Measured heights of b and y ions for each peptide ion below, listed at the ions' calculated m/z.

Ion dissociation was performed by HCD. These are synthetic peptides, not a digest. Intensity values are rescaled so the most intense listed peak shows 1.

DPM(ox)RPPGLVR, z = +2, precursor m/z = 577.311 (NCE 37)
175.119 / 0.50 y1
213.087 / 0.03 b2
274.187 / 0.02 y2
319.703 / 0.06 y6(2+)
384.179 / 0.02 b7(2+)
397.753 / 0.07 y7(2+)
471.271 / 0.01 y8(2+)
516.224 / 0.02 b4
519.797 / 1.00 y9(2+)
541.346 / 0.06 y5
638.398 / 0.84 y6
794.500 / 0.01 y7
880.435 / 0.02 b8
979.503 / 0.01 b9

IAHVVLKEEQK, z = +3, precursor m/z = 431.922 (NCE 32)
147.113 / 0.43 y1
185.128 / 0.24 b2
275.171 / 0.31 y2
322.187 / 0.65 b3
331.179 / 0.10 y5(2+)
387.721 / 0.11 y6(2+)
404.214 / 0.21 y3
421.256 / 0.46 b4
437.256 / 0.15 y7(2+)
486.790 / 0.19 y8(2+)
520.324 / 0.55 b5
533.257 / 0.78 y4
555.319 / 0.75 y9(2+)
590.838 / 0.66 y10(2+)
633.408 / 0.14 b6
661.352 / 0.62 y5
774.436 / 0.67 y6
873.504 / 1.00 y7
972.572 / 0.70 y8

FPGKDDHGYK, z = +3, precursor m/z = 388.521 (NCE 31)
147.113 / 0.41 y1
310.145 / 0.12 y5(2+)
367.198 / 0.30 y3
460.217 / 0.49 y8(2+)
504.257 / 0.30 y4
508.743 / 1.00 y9(2+)
734.310 / 0.20 y6
919.427 / 0.26 y8

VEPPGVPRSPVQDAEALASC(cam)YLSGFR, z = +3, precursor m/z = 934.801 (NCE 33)
175.119 / 0.17 y1
229.118 / 0.46 b2
322.187 / 0.04 y2
326.171 / 0.04 b3
379.209 / 0.21 y3
423.224 / 0.02 b4
451.713 / 0.04 y7(2+)
466.241 / 0.39 y4
480.245 / 0.02 b5
495.229 / 0.02 y8(2+)
508.780 / 0.11 b10(2+)
530.748 / 0.02 y9(2+)
579.314 / 0.32 b6
579.325 / 0.32 y5
622.808 / 0.02 y11(2+)
679.857 / 0.01 b13(2+)
715.375 / 0.02 b14(2+)
722.848 / 0.01 y13(2+)
742.388 / 0.29 y6
815.415 / 0.06 b16(2+)
844.391 / 0.01 y15(2+)
871.957 / 0.03 b17(2+)
902.419 / 0.33 y7
907.476 / 0.02 b18(2+)
919.500 / 0.02 b9
989.451 / 0.92 y8
1016.552 / 0.03 b10
1060.488 / 1.00 y9
1112.539 / 0.31 b21(2+)
1112.544 / 0.31 y20(2+)
1115.621 / 0.02 b11
1162.079 / 0.03 y21(2+)
1173.572 / 0.38 y10
1190.589 / 0.16 y22(2+)
1239.116 / 0.67 y23(2+)
1243.679 / 0.02 b12
1244.609 / 0.28 y11
1287.642 / 0.40 y24(2+)
1358.706 / 0.02 b13
1373.652 / 0.13 y12
1429.743 / 0.01 b14
1444.689 / 0.12 y13
1558.786 / 0.02 b15
1559.716 / 0.05 y14

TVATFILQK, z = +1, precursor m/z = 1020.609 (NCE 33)
147.113 / 0.16 y1
201.123 / 0.51 b2
272.160 / 0.40 b3
275.171 / 0.44 y2
373.208 / 0.65 b4
388.255 / 1.00 y3
501.340 / 0.59 y4
520.277 / 0.61 b5
633.361 / 0.41 b6
648.408 / 0.32 y5
746.445 / 0.09 b7
749.456 / 0.24 y6
820.493 / 0.25 y7
919.561 / 0.04 y8

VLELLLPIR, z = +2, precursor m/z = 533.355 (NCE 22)
175.119 / 0.03 y1
213.160 / 0.86 b2
288.203 / 0.01 y2
306.216 / 0.01 y5(2+)
342.202 / 0.55 b3
362.758 / 0.02 y6(2+)
385.256 / 0.78 y3
427.279 / 0.21 y7(2+)
455.286 / 0.42 b4
483.821 / 0.13 y8(2+)
498.340 / 0.96 y4
568.370 / 0.42 b5
611.424 / 0.79 y5
681.455 / 0.19 b6
724.508 / 0.53 y6
778.507 / 0.01 b7
853.551 / 1.00 y7
891.591 / 0.01 b8
966.635 / 0.05 y8

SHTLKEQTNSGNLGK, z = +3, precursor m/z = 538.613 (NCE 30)
147.113 / 0.15 y1
204.134 / 0.23 y2
225.098 / 1.00 b2
326.146 / 0.11 b3
488.283 / 0.09 y5
575.315 / 0.21 y6
588.304 / 0.34 y11(2+)
644.846 / 0.15 y12(2+)
649.310 / 0.14 b12(2+)
689.358 / 0.21 y7
695.370 / 0.83 y13(2+)
696.367 / 0.16 b6
790.405 / 0.27 y8
1047.506 / 0.14 y10

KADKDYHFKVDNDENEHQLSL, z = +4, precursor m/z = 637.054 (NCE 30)
110.071 / 0.24 H immonium
132.102 / 0.87 y1
200.139 / 0.05 b2
219.134 / 0.96 y2
315.166 / 0.14 b3
429.709 / 0.09 b7(2+)
443.261 / 0.07 b4
449.895 / 0.03 b11(3+)
460.277 / 0.01 y4
487.909 / 0.01 b12(3+)
503.243 / 0.12 b8(2+)
526.251 / 0.19 b13(3+)
558.288 / 0.23 b5
563.269 / 0.04 y14(3+)
567.291 / 0.17 b9(2+)
569.265 / 0.05 b14(3+)
597.336 / 0.04 y5
599.770 / 0.14 y10(2+)
607.280 / 0.05 b15(3+)
616.825 / 0.13 b10(2+)
650.294 / 0.03 b16(3+)
663.310 / 0.02 y16(3+)
674.338 / 0.15 b11(2+)
695.980 / 0.50 b17(3+)
701.652 / 0.28 y17(3+)
721.352 / 0.03 b6
726.378 / 0.03 y6
731.360 / 0.09 b12(2+)
738.666 / 1.00 b18(3+)
776.361 / 0.43 b19(3+)
788.873 / 0.12 b13(2+)
805.372 / 0.29 b20(3+)
806.372 / 0.12 y20(3+)
840.421 / 0.08 y7
844.400 / 0.03 y14(2+)
853.394 / 0.05 b14(2+)
858.410 / 0.05 b7
910.416 / 0.04 b15(2+)
969.464 / 0.03 y8
974.937 / 0.15 b16(2+)
1005.479 / 0.06 b8
1043.467 / 0.12 b17(2+)

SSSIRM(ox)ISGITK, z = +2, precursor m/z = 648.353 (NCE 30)
147.113 / 0.53 y1
175.071 / 0.03 b2
248.160 / 1.00 y2
262.103 / 0.02 b3
361.245 / 0.02 y3
418.266 / 0.10 y4
468.234 / 0.11 b9(2+)
505.298 / 0.14 y5
524.776 / 0.03 b10(2+)
531.289 / 0.03 b5
561.321 / 0.06 y10(2+)
575.300 / 0.14 b11(2+)
678.324 / 0.02 b6
791.408 / 0.12 b7
878.440 / 0.12 b8
935.461 / 0.39 b9
1048.546 / 0.71 b10
1121.635 / 0.05 y10
1149.593 / 0.26 b11